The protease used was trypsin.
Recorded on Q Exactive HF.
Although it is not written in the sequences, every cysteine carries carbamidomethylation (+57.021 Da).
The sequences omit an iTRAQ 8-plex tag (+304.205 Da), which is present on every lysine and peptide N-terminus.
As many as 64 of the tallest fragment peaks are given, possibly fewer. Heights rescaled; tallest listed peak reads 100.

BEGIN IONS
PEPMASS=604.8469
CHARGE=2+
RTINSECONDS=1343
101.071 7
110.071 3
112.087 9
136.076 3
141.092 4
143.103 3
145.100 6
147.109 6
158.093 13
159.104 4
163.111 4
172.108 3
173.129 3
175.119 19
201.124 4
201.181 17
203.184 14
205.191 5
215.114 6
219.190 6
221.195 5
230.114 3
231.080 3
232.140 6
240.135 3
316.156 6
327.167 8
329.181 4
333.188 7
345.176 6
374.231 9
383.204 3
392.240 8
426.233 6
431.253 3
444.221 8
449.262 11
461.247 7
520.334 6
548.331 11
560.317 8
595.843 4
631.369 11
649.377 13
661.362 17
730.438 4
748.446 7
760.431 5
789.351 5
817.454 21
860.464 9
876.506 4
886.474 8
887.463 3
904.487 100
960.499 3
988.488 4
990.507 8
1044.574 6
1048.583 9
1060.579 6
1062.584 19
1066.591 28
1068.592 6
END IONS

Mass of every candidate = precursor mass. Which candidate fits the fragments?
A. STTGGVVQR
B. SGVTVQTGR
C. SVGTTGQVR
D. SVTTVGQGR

Choice B, SGVTVQTGR. Looking at matched b and y ions, we get 3 for A, 14 for B, 7 for C and 4 for D.

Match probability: 99%
Ion assignments: 101.071 imm. Q | 112.087 imm. R-NH3 | 158.093 y1-NH3 | 175.119 y1 | 215.114 y2-NH3 | 232.140 y2 | 316.156 y3-NH3 | 329.181 TVQ internal | 333.188 y3 | 392.240 b1 | 431.253 b2-H2O | 444.221 y4-NH3 | 449.262 b2 | 461.247 y4 | 520.334 a3 | 548.331 b3 | 560.317 y5 | 595.843 p-H2O²⁺ | 631.369 b4-H2O | 649.377 b4 | 661.362 y6 | 730.438 b5-H2O | 748.446 b5 | 760.431 y7 | 817.454 y8 | 876.506 b6